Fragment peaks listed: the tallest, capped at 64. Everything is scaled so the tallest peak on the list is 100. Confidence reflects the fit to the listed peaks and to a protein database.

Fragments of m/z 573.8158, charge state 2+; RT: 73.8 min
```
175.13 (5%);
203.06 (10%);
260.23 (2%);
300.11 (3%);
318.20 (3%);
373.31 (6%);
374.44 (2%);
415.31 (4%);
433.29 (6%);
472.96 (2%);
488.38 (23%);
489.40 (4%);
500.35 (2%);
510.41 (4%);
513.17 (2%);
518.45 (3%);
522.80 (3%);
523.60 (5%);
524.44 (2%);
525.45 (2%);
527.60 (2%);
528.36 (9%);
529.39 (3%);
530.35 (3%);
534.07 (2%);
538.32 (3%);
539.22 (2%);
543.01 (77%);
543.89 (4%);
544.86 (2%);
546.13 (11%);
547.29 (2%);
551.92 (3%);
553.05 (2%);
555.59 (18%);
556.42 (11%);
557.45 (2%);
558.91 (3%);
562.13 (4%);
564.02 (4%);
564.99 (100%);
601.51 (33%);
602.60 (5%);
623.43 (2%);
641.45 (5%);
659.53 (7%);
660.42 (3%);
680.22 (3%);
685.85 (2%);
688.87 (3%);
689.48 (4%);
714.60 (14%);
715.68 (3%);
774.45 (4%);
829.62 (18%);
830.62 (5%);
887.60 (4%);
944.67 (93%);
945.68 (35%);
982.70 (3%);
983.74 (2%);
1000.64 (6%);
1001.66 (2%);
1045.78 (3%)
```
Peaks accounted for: [(175.13, "a(2)"), (203.06, "b(2)"), (260.23, "y(2)"), (318.20, "b(3)"), (373.31, "y(3)"), (374.44, "y(3) isotope"), (433.29, "b(4)"), (488.38, "y(4)"), (489.40, "y(4) isotope"), (523.60, "y(9) 2+"), (528.36, "b(5)-H2O"), (529.39, "b(5)-H2O isotope"), (564.99, "prec-H2O 2+"), (601.51, "y(5)"), (602.60, "y(5) isotope"), (641.45, "b(6)-H2O"), (659.53, "b(6)"), (660.42, "b(6) isotope"), (714.60, "y(6)"), (715.68, "y(6) isotope"), (774.45, "b(7)"), (829.62, "y(7)"), (830.62, "y(7) isotope"), (887.60, "b(8)"), (944.67, "y(8)"), (945.68, "y(8) isotope"), (982.70, "b(9)-H2O"), (983.74, "b(9)-H2O isotope"), (1000.64, "b(9)"), (1001.66, "b(9) isotope"), (1045.78, "y(9)")]
Assignment: TTDDLIDLLK (confident, 99%)
Monoisotopic mass: 1145.6180 Da
Share of listed intensity explained: 69%
From protein: Multiple sugar transport system substrate-binding protein (SAMN02745229_00845, A0A1M5V347)
Organism: Butyrivibrio fibrisolvens
Observed mass: 1145.617 Da

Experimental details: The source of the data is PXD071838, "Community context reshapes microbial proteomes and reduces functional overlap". The proteins underwent trypsin digestion. The technique used to fragment the peptides was CID. Fragments were measured at unit resolution, so match them within 0.5 m/z.